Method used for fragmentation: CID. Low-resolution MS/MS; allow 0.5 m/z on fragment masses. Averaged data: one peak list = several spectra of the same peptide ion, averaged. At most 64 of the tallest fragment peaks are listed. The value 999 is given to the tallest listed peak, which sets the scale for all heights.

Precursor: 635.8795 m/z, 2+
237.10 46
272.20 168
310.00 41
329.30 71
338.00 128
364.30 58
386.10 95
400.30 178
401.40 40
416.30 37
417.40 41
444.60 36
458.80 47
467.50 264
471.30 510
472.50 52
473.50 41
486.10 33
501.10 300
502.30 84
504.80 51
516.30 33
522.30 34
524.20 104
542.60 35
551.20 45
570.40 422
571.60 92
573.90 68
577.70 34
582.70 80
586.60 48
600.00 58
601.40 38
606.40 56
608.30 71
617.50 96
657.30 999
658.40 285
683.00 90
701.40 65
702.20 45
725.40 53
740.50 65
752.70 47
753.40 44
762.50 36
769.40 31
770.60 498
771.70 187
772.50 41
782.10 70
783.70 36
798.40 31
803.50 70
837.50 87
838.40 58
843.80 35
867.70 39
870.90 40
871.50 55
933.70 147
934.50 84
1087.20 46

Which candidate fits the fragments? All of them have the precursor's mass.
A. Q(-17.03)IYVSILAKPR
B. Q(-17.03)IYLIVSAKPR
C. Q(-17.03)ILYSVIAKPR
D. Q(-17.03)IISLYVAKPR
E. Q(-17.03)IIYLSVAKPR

E, namely Q(-17.03)IIYLSVAKPR.

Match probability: 99%
Identified fragments: 272.20 y2 | 338.00 b3 | 386.10 y7 2+ | 400.30 y3 | 401.40 y3 iso1 | 467.50 y8 2+ | 471.30 y4 | 501.10 b4 | 502.30 b4 iso1 | 524.20 y9 2+ | 570.40 y5 | 571.60 y5 iso1 | 657.30 y6 | 658.40 y6 iso1 | 701.40 b6 | 753.40 y7-NH3 | 770.60 y7 | 771.70 y7 iso1 | 871.50 b8 | 933.70 y8